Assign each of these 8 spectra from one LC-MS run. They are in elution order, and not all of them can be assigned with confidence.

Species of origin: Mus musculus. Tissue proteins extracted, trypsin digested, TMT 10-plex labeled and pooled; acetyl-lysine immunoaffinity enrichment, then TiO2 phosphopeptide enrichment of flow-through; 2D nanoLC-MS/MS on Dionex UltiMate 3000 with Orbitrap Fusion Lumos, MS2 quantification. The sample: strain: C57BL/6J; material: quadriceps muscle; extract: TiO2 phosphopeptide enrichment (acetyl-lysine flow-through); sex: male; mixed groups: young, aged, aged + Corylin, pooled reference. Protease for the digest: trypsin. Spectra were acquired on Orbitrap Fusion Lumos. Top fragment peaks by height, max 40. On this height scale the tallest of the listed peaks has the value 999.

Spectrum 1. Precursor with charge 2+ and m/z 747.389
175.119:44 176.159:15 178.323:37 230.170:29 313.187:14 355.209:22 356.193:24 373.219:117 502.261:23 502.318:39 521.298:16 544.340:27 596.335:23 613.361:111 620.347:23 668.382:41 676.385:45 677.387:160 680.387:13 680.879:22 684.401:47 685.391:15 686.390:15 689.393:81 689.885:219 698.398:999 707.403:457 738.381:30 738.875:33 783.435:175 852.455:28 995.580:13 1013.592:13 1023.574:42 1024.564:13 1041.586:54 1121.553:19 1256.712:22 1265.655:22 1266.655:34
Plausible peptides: {"(tmt)-TGRS(ph)PALQ(deam)PTR": 0.75, "anything else": 0.25}
Peaks accounted for: 175.119 y1, 230.170 tag ion, 355.209 y3-H2O, 356.193 y3-NH3, 373.219 y3, 502.261 y4, 544.340 b3, 613.361 b4-H3PO4, 698.398 p-H3PO4(2+), 738.381 p-H2O(2+), 738.875 p-NH3(2+), 783.435 y7, 852.455 y8-H3PO4, 1023.574 b8-H3PO4, 1121.553 b8

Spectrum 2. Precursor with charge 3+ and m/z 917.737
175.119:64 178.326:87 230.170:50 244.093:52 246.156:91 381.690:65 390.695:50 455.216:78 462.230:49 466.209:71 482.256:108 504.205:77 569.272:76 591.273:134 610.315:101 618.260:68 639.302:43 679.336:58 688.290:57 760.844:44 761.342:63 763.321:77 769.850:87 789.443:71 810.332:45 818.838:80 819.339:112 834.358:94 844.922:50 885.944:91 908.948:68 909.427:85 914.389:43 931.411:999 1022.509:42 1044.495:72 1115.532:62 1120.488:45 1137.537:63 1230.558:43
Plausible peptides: {"(tmt)-DHQS(ph)TELDGTQDAIPAGDESEAR": 0.80, "(tmt)-DHQST(ph)ELDGTQDAIPAGDESEAR": 0.15}
Protein's organism: Mus musculus
Peaks accounted for for the leading candidate: 175.119 y1, 230.170 tag ion, 244.093 internal QD, 246.156 y2, 390.695 b5-H3PO4(2+), 455.216 b6-H3PO4(2+), 462.230 y4, 466.209 y9(2+), 482.256 b2, 504.205 b6(2+), 569.272 b8-H3PO4(2+), 591.273 y5, 610.315 b3, 618.260 b8(2+), 679.336 b4-H3PO4, 688.290 y6-H2O, 763.321 y7, 769.850 b12-H3PO4(2+), 818.838 b12(2+), 819.339 b12(2+)+i, 834.358 y8, 909.427 b6-H3PO4, 914.389 y9-NH3, 931.411 y9, 1022.509 b7-H3PO4, 1044.495 y10, 1115.532 y11, 1120.488 b7, 1137.537 b8-H3PO4, 1230.558 y12

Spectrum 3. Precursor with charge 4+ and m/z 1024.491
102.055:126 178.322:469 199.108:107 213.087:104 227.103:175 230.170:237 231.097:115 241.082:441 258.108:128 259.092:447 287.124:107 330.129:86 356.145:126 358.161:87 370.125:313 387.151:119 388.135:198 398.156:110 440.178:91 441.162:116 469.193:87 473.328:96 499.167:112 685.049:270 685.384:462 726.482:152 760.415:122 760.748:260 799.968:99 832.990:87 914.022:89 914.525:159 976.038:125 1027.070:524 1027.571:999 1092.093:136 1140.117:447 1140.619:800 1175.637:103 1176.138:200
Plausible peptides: {"(tmt)-M(ox)SDEETEQVEEEAQEEEEVQEEEK(tmt)PRPK(tmt) isolated at M+1": 0.50, "anything else": 0.50}
Peaks accounted for: 102.055 immonium E, 230.170 tag ion, 473.328 y2, 726.482 y4, 799.968 y9(2+), 914.022 y11(2+), 914.525 y11(2+)+i

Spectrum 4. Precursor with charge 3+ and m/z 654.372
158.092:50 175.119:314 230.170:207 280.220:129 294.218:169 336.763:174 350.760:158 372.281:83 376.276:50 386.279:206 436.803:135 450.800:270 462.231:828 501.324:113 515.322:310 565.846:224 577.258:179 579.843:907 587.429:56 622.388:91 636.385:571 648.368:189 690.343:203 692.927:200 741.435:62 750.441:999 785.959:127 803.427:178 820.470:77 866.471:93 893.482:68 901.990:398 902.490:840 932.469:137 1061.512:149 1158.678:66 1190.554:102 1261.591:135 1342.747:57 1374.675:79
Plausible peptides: {"(tmt)-K(tmt)IAEQ(deam)ELLDASER": 0.99}
Backbone bonds with an ion: 11 of 12
Order not fixed by the main ion series: S11-E12
Peaks accounted for: 158.092 y1-NH3, 175.119 y1, 230.170 tag ion, 294.218 b1(2+), 350.760 b2(2+), 386.279 b3(2+), 450.800 b4(2+), 462.231 y4, 515.322 b5(2+), 577.258 y5, 579.843 b6(2+), 587.429 b1, 636.385 b7(2+), 648.368 p-H2O(3+), 690.343 y6, 692.927 b8(2+), 741.435 b9-H2O(2+), 750.441 b9(2+), 785.959 b10(2+), 803.427 y7, 820.470 b11-H2O(2+), 932.469 y8, 1061.512 y9, 1158.678 b6, 1190.554 y10, 1261.591 y11, 1374.675 y12

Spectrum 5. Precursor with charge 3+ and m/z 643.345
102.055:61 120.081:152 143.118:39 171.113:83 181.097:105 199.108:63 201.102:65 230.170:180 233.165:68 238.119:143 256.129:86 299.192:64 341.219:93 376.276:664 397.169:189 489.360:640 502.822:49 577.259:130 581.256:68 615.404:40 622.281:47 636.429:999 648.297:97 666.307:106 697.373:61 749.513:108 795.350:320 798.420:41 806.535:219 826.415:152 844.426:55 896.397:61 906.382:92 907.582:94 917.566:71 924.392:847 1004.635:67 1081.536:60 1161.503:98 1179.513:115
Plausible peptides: {"(tmt)-S(ph)PTAEEPTGIFLK(tmt)": 0.99}
Backbone bonds with an ion: 10 of 12
Protein's organism: Mus musculus
Order not fixed by the main ion series: P2-A4
Peaks accounted for: 102.055 immonium E, 120.081 immonium F, 143.118 internal GI-CO, 171.113 internal GI, 181.097 internal PT-H2O, 199.108 internal PT, 230.170 tag ion, 238.119 internal PTG-H2O, 256.129 internal PTG, 376.276 y1, 397.169 b1, 489.360 y2, 502.822 y7(2+), 577.259 b3-H2O, 636.429 y3, 648.297 b4-H2O, 666.307 b4, 697.373 b5-H3PO4, 749.513 y4, 795.350 b5, 806.535 y5, 826.415 b6-H3PO4, 896.397 a6, 906.382 b6-H2O, 907.582 y6, 924.392 b6, 1004.635 y7, 1081.536 b9-H3PO4, 1161.503 b9-H2O, 1179.513 b9

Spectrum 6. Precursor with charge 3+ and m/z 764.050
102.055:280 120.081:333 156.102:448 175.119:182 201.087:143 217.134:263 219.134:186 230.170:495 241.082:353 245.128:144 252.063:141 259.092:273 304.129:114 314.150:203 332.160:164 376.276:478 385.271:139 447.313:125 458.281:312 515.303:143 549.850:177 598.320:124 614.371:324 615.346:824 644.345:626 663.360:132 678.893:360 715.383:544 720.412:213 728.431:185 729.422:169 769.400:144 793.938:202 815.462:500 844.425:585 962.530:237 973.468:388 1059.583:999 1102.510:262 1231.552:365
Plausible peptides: {"(tmt)-K(succ)GEAEEEEPFSLPLTER": 0.90}
Backbone bonds with an ion: 13 of 16
Protein's organism: Mus musculus
Order not fixed by the main ion series: P13-E16
Peaks accounted for: 102.055 immonium E, 120.081 immonium F, 175.119 y1, 201.087 internal EA, 217.134 internal PF-CO, 230.170 tag ion, 241.082 internal EE-H2O, 245.128 internal PF, 259.092 internal EE, 314.150 internal PFS-H2O, 332.160 internal PFS, 458.281 b1, 515.303 b2, 598.320 y5-NH3, 615.346 y5, 644.345 b3, 715.383 b4, 728.431 y6, 815.462 y7, 844.425 b5, 962.530 y8, 973.468 b6, 1059.583 y9, 1102.510 b7, 1231.552 b8

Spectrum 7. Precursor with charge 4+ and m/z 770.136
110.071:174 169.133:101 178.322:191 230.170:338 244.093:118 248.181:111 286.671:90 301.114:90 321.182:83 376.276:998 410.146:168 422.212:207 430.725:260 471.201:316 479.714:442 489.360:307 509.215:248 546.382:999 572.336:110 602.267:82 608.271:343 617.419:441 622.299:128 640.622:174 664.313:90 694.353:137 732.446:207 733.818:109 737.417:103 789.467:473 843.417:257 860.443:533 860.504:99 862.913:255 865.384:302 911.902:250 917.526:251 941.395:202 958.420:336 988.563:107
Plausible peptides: {"(tmt)-RADS(ph)SDWTHVLQDPVAAGAGDAGLK(tmt) isolated at M+2": 0.75, "(tmt)-RADS(ph)SDWTHVLQ(deam)DPVAAGAGDAGLK(tmt) isolated at M+1": 0.20}
Protein's organism: Mus musculus
Peaks accounted for for the leading candidate: 110.071 immonium H, 230.170 tag ion, 244.093 internal QD, 286.671 b3(2+), 301.114 internal GAGD, 321.182 b4-H3PO4(2+), 376.276 y1, 422.212 b6-H3PO4(2+), 471.201 b6(2+), 489.360 y2, 546.382 y3, 572.336 b3, 617.419 y4, 732.446 y5, 789.467 y6, 843.417 b6-H3PO4, 860.504 y7, 917.526 y8, 941.395 b6, 988.563 y9

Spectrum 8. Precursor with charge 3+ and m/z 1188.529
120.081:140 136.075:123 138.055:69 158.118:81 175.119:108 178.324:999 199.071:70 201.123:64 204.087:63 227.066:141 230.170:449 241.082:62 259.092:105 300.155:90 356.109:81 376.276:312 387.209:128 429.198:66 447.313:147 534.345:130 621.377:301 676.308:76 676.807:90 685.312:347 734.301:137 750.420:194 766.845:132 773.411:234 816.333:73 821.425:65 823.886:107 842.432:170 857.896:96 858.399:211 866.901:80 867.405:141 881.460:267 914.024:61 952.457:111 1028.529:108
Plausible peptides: {"(tmt)-RGTGGDS(ph)GPEEDYLSLGAEAC(mmts)NFMQ(deam)SSAK(tmt) isolated at M+1": 0.90}
Backbone bonds with an ion: 10 of 28
Protein's organism: Mus musculus
Order not fixed by the main ion series: R1-D6, S7-D12, Y13-S15, L16-N22
Peaks accounted for: 120.081 immonium F, 136.075 immonium Y, 201.123 internal LS, 230.170 tag ion, 241.082 internal EE-H2O, 259.092 internal EE, 376.276 y1, 387.209 b6(2+), 447.313 y2, 534.345 y3, 621.377 y4, 685.312 b12-H3PO4(2+), 734.301 b12(2+), 750.420 y5, 766.845 b13-H3PO4(2+), 773.411 b6, 842.432 b7-H3PO4, 857.896 y14-H2O(2+), 858.399 y14-H2O(2+)+i, 866.901 y14(2+), 867.405 y14(2+)+i, 881.460 y6, 1028.529 y7